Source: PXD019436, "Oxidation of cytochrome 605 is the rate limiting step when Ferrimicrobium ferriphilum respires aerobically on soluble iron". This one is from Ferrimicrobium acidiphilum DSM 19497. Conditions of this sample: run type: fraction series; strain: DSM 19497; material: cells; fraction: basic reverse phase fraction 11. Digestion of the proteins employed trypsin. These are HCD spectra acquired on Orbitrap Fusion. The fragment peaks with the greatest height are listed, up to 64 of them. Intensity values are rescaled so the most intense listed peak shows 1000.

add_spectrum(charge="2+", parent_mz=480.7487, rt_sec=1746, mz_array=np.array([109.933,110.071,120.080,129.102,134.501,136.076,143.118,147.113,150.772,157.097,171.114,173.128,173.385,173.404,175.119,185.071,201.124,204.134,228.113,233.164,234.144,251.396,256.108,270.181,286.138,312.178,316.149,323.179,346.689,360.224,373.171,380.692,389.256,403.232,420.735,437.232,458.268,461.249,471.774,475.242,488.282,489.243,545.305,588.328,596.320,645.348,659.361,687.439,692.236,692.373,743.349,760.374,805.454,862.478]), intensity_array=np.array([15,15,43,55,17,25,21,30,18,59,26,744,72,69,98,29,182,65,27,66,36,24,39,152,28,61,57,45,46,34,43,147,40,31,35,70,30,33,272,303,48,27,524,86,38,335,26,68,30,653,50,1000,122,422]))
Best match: SLDGIYHR
Confidence in the match: confident, 99%
Modifications: none
Chemical formula: C42H65N13O13
Calculated mass: 959.4825 Da
Error: +0.4 ppm
Matched intensity: 50%
Species: Ferrimicrobium acidiphilum
Observed mass: 959.483 Da
Termini: one end was not made by the enzyme
Order not fixed by the main ion series: none
Fragment annotation: 110.071 imm(H), 136.076 imm(Y), 143.118 int GI-CO, 171.114 int GI, 173.128 a(2), 175.119 y(1), 201.124 b(2), 286.138 int LDG, 312.178 y(2), 316.149 b(3), 323.179 y(5)++, 373.171 b(4), 380.692 y(6)++, 437.232 y(7)++, 475.242 y(3), 588.328 y(4), 645.348 y(5), 743.349 y(6)-NH3, 760.374 y(6)